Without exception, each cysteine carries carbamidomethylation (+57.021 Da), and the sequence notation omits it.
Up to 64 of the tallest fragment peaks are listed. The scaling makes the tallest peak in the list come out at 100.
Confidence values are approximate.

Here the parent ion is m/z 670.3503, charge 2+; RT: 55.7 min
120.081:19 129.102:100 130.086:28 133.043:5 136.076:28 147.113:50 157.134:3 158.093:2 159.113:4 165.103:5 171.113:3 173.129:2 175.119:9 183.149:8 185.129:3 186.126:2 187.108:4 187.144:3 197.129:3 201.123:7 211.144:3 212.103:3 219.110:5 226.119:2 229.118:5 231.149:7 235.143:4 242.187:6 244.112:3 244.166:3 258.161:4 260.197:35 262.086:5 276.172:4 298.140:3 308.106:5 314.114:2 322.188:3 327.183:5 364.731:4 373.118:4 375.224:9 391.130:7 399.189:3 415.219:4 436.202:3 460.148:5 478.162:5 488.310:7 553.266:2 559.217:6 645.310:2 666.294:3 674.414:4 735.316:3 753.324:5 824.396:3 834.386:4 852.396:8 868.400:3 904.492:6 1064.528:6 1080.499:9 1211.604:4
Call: KFCTESVLDIK [99%]
Mods: only the fixed ones; Elemental formula: C59H98N14O19S; Calculated mass: 1338.6853 Da; Mass error: +0.5 ppm; Share of listed intensity explained: 72%; Bond coverage: 9 of 10; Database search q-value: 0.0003; Protein's organism: Treponema denticola; Observed mass: 1338.686 Da; Residues whose order the peaks leave open: T4-E5
Interpreted peaks:
147.113	y1
260.197	y2
375.224	y3
488.310	y4
674.414	y6
904.492	y8
1064.528	y9
1211.604	y10
276.172	b2
436.202	b3
666.294	b5
753.324	b6
852.396	b7
1080.499	b9
129.102	y1-H2O
130.086	y1-NH3
242.187	y2-H2O
258.161	b2-H2O
735.316	b6-H2O
834.386	b7-H2O
824.396	a7
159.113	int SV-CO
187.108	int SV
201.123	int LD-CO
229.118	int LD
262.086	int CT
308.106	int FC
373.118	int CTE-H2O
391.130	int CTE
415.219	int SVLD
478.162	int CTES
120.081	immonium F
133.043	immonium C(cam)

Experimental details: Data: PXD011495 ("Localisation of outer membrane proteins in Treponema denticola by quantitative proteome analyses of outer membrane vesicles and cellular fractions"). This one is from Treponema denticola ATCC 35405. Digestion: trypsin. How were the spectra acquired? On Q Exactive, using HCD.